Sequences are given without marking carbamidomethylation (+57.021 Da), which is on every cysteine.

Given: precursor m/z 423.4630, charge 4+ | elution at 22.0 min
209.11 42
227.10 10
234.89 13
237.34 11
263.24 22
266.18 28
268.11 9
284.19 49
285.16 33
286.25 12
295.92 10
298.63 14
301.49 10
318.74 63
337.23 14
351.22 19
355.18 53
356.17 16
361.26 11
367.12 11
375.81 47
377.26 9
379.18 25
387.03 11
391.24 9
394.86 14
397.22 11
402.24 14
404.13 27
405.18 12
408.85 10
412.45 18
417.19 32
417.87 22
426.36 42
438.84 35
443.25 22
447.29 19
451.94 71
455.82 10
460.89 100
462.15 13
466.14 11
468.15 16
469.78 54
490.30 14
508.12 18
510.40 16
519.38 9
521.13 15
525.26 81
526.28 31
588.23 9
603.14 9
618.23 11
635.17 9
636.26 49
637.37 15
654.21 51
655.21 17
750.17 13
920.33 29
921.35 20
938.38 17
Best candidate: FHHVNDTSVEGLAHK (prob. 99%)
PTMs: none | Elemental formula: C74H111N23O23 | Monoisotopic mass: 1689.8223 Da | Backbone bonds with an ion: 8 of 14 | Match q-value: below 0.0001 | Source protein: Carbamoyl phosphate synthase arginine-specific small chain (carA, P36838) | Location: 298-312 | Species: Bacillus subtilis | Stretches of unproven order: F1-D6, H14-K15
What each peak is:
284.19 y2
355.18 y3
468.15 y4
525.26 y5
263.24 y5^2
654.21 y6
377.26 y7^2
375.81 b6^2
426.36 b7^2
938.38 b8
519.38 b9^2
266.18 y2-H2O
404.13 b3-H2O
618.23 b5-NH3
417.19 b7-H2O^2
460.89 b8-H2O^2
510.40 b9-H2O^2
469.78 b8^2 or y13^3
635.17 y12^2 or b5
356.17 y3 13C
526.28 y5 13C
655.21 y6 13C

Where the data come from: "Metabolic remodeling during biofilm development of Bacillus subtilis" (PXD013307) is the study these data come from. Source species: Bacillus subtilis subsp. subtilis NCIB 3610 = ATCC 6051 = DSM 10. Sample details: strain: NCIB 3610; material: pellicle biofilm cells; time: 32 h. The digestion used trypsin. MS2 fragmentation method: HCD. The fragment scans are low resolution (about ±0.5 m/z).